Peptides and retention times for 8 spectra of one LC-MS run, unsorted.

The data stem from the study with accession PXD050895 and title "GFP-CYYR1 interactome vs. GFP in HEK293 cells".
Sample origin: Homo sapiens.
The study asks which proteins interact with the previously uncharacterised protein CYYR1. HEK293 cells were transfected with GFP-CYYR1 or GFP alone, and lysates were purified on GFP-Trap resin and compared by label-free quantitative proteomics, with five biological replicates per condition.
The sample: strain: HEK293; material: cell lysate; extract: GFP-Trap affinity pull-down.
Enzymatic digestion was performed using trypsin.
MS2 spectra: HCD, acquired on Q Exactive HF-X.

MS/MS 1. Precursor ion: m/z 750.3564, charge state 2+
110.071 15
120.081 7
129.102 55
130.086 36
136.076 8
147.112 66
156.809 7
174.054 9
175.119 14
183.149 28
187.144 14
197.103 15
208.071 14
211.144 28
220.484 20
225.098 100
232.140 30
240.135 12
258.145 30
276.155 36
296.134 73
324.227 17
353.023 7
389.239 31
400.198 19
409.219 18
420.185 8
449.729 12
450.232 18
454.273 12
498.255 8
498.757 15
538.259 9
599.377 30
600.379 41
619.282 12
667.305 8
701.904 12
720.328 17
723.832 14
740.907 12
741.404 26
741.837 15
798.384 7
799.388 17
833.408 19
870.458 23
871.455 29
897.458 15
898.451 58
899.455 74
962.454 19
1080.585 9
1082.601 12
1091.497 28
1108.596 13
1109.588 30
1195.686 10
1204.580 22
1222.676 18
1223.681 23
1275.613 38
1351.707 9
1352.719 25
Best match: SHALEELTSANDGR, high
What each peak is: [(110.071, "imm H"), (175.119, "y1"), (197.103, "a2"), (225.098, "b2"), (232.140, "y2"), (296.134, "b3"), (409.219, "b4"), (538.259, "b5"), (619.282, "y6"), (667.305, "b6"), (720.328, "y7"), (741.837, "p-NH3 2+"), (833.408, "y8"), (962.454, "y9"), (1091.497, "y10"), (1204.580, "y11"), (1275.613, "y12")]
Eluted at 33.1 min

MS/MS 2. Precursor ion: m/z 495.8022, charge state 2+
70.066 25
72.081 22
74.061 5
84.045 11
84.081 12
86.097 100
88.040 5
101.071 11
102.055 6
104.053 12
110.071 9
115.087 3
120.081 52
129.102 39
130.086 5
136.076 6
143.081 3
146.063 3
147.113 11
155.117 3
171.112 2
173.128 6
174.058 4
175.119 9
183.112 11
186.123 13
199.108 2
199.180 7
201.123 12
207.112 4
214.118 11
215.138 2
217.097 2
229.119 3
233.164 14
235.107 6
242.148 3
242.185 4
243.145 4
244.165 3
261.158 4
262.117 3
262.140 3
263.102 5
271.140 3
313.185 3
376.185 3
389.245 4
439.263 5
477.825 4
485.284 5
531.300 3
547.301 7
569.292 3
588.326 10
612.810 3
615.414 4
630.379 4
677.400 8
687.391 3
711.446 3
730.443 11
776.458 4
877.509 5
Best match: LFDLLNKK, high
What each peak is: [(84.081, "imm K-NH3"), (86.097, "imm L/I"), (88.040, "imm D"), (120.081, "imm F"), (129.102, "y1-H2O"), (130.086, "y1-NH3"), (147.113, "y1"), (233.164, "a2"), (243.145, "b2-H2O"), (261.158, "b2"), (376.185, "b3"), (389.245, "y3"), (439.263, "y7 2+"), (615.414, "y5"), (730.443, "y6"), (877.509, "y7")]
Eluted at 49.3 min

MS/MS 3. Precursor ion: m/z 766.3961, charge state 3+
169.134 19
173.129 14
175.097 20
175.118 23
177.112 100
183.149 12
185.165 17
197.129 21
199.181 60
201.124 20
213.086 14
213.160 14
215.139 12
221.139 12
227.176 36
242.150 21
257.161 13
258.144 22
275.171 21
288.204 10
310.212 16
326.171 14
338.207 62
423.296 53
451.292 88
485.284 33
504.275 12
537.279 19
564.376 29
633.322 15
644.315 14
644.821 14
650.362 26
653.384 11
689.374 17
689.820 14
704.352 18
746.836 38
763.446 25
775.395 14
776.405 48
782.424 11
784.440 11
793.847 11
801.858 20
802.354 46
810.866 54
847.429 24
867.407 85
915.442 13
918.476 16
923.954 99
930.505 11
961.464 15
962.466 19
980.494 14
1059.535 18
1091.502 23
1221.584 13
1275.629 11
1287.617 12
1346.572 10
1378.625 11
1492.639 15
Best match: (-17.03)-QLLILLQNCTDEGEREAIQK, high
What each peak is: [(197.129, "a2"), (199.181, "internal LL-CO"), (227.176, "internal LL"), (242.150, "internal LQ"), (257.161, "y2-H2O"), (258.144, "y2-NH3"), (275.171, "y2"), (310.212, "a3"), (338.207, "b3"), (423.296, "a4"), (451.292, "b4"), (564.376, "b5"), (689.820, "y12 2+"), (746.836, "y13 2+"), (801.858, "y14-H2O 2+"), (802.354, "y14-NH3 2+"), (810.866, "y14 2+"), (867.407, "y15 2+"), (915.442, "y16-NH3 2+"), (923.954, "y16 2+"), (930.505, "y8"), (980.494, "y17 2+"), (1059.535, "y9"), (1275.629, "y11"), (1378.625, "y12")]
Eluted at 99.4 min

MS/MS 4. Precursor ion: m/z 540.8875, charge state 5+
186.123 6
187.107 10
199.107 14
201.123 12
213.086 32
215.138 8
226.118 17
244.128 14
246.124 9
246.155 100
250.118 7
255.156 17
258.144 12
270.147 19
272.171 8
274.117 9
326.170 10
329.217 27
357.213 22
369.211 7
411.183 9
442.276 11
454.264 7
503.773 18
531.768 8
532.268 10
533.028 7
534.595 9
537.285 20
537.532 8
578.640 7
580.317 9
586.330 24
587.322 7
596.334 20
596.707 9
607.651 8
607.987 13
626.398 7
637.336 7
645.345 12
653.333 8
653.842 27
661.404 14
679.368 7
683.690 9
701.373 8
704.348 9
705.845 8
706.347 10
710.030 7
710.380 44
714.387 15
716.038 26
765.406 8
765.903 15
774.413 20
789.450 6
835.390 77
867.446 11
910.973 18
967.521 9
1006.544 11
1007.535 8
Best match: VSGLPTPDLSWQLDGKPVRPDSAHK, high
What each peak is: [(187.107, "b2"), (226.118, "b3-H2O"), (244.128, "b3"), (258.144, "internal SGL"), (326.170, "internal PDL"), (329.217, "a4"), (357.213, "b4"), (369.211, "internal GLPT"), (411.183, "internal PTPD"), (454.264, "b5"), (503.773, "y9 2+"), (537.285, "p-H2O 5+"), (578.640, "y15 3+"), (587.322, "y11-H2O 2+"), (596.334, "y11 2+"), (607.651, "y16 3+"), (607.987, "y16 3+ 13C"), (645.345, "y17 3+"), (653.842, "y12 2+"), (683.690, "y18 3+"), (701.373, "y13-H2O 2+"), (710.380, "y13 2+"), (716.038, "y19 3+"), (765.406, "y14-H2O 2+"), (765.903, "y14-NH3 2+"), (774.413, "y14 2+"), (867.446, "y15 2+"), (910.973, "y16 2+"), (967.521, "b10"), (1006.544, "y9")]
Eluted at 59.1 min

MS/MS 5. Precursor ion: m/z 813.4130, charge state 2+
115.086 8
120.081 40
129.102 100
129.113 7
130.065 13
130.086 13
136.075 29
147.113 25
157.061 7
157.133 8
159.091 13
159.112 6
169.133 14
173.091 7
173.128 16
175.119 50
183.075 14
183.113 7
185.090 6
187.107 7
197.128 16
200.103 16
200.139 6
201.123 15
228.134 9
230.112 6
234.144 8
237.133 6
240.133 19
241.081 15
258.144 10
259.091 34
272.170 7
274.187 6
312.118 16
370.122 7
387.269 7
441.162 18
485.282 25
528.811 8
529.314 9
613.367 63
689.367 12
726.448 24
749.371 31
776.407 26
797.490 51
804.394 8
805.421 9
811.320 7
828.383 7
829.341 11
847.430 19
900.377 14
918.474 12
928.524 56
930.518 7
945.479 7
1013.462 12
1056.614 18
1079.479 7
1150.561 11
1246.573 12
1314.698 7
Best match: (-17.03)-QAEEEKMALPELVR, high
What each peak is: [(129.113, "imm R"), (175.119, "y1"), (183.075, "b2"), (274.187, "y2"), (312.118, "b3"), (387.269, "y3"), (441.162, "b4"), (528.811, "y9 2+"), (529.314, "y9 2+ 13C"), (613.367, "y5"), (726.448, "y6"), (749.371, "y13-NH3 2+"), (797.490, "y7"), (804.394, "p-H2O 2+"), (811.320, "b7-H2O"), (829.341, "b7"), (900.377, "b8"), (928.524, "y8"), (1013.462, "b9"), (1056.614, "y9"), (1314.698, "y11")]
Eluted at 69.2 min

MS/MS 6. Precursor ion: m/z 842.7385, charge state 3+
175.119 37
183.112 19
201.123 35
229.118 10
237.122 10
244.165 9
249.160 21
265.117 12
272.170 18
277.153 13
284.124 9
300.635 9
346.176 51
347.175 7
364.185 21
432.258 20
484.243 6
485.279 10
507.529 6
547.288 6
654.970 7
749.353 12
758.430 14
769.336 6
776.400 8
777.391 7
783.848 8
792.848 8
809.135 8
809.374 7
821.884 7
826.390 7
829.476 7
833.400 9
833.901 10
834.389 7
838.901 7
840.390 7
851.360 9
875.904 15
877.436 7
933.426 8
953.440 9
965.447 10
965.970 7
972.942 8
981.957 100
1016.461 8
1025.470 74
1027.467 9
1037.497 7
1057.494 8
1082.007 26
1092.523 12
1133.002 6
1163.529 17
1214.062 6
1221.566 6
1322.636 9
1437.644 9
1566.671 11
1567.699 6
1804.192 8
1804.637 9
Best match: VTYLSPDAIEDTESQKAMDKER, high
What each peak is: [(175.119, "y1"), (183.112, "b2-H2O"), (201.123, "b2"), (237.122, "internal TY-CO"), (249.160, "internal YL-CO"), (265.117, "internal TY"), (277.153, "internal YL"), (284.124, "internal PDA"), (346.176, "b3-H2O"), (364.185, "b3"), (432.258, "y3"), (547.288, "y4"), (749.353, "y6"), (783.848, "y13 2+"), (840.390, "y14 2+"), (875.904, "y15 2+"), (877.436, "y7"), (933.426, "y16 2+"), (972.942, "y17-H2O 2+"), (981.957, "y17 2+"), (1016.461, "y18-H2O 2+"), (1025.470, "y18 2+"), (1082.007, "y19 2+"), (1092.523, "y9"), (1163.529, "y20 2+"), (1214.062, "y21 2+"), (1221.566, "y10"), (1322.636, "y11"), (1437.644, "y12"), (1566.671, "y13")]
Eluted at 49.5 min

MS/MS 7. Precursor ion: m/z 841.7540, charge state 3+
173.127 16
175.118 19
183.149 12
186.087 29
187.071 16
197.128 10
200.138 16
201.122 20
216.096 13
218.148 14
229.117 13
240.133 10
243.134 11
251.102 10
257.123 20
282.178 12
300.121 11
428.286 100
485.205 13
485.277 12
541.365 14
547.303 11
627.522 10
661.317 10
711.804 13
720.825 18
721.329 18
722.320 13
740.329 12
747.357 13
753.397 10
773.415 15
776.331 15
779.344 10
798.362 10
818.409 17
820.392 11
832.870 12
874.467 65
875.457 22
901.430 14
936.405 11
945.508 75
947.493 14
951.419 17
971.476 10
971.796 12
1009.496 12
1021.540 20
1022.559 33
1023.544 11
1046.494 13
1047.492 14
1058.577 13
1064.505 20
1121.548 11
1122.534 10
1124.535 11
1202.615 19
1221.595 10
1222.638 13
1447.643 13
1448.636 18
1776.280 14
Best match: GQAGGGGPGTGPGLGEAGSLATCELPLAK, high
What each peak is: [(186.087, "b2"), (187.071, "internal GE"), (200.138, "y2-H2O"), (201.122, "y2-NH3"), (216.096, "internal GTG"), (218.148, "y2"), (243.134, "internal EL"), (257.123, "b3"), (282.178, "internal PLA"), (428.286, "y4"), (485.205, "b7"), (541.365, "y5"), (722.320, "b10-H2O"), (740.329, "b10"), (773.415, "y7"), (779.344, "b11-H2O"), (874.467, "y8"), (945.508, "y9"), (951.419, "b13"), (971.476, "y21 2+"), (1046.494, "b14-H2O"), (1047.492, "b14-NH3"), (1058.577, "y10"), (1064.505, "b14"), (1121.548, "b15"), (1202.615, "y12"), (1447.643, "b19-H2O"), (1448.636, "b19-NH3")]
Eluted at 77.4 min

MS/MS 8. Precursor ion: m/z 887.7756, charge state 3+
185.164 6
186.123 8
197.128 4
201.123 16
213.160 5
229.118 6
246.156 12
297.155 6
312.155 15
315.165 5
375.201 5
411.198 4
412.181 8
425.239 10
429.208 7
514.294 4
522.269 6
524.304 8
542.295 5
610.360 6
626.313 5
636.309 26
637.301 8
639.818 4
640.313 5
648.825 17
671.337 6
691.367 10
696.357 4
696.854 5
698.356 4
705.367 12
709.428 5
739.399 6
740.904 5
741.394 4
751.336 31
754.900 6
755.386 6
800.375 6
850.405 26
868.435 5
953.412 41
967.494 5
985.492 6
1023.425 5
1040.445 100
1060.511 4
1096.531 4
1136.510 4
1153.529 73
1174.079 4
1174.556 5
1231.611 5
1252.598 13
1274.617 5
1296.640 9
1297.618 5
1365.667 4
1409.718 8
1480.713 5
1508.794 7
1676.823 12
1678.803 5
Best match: ISNGGLEEGKPVDLVLSCVDNFEAR, high
What each peak is: [(185.164, "internal LV-CO"), (186.123, "internal GK"), (197.128, "internal PV"), (201.123, "b2"), (213.160, "internal LV"), (229.118, "internal DL"), (246.156, "y2"), (297.155, "b3-H2O"), (312.155, "internal PVD"), (315.165, "b3"), (375.201, "y3"), (411.198, "b5-H2O"), (412.181, "b5-NH3"), (425.239, "internal PVDL"), (429.208, "b5"), (514.294, "a6"), (522.269, "y4"), (524.304, "internal PVDLV"), (542.295, "b6"), (636.309, "y5"), (639.818, "b13-H2O 2+"), (640.313, "b13-NH3 2+"), (648.825, "b13 2+"), (671.337, "b7"), (696.357, "b14-H2O 2+"), (696.854, "b14-NH3 2+"), (705.367, "b14 2+"), (751.336, "y6"), (754.900, "b15 2+"), (800.375, "b8"), (850.405, "y7"), (953.412, "y8"), (985.492, "b10"), (1023.425, "y9-NH3"), (1040.445, "y9"), (1060.511, "y19 2+"), (1136.510, "y10-NH3"), (1153.529, "y10"), (1174.079, "y22 2+"), (1252.598, "y11"), (1274.617, "y24 2+"), (1296.640, "b13"), (1409.718, "b14"), (1480.713, "y13"), (1508.794, "b15"), (1676.823, "y15")]
Eluted at 90.4 min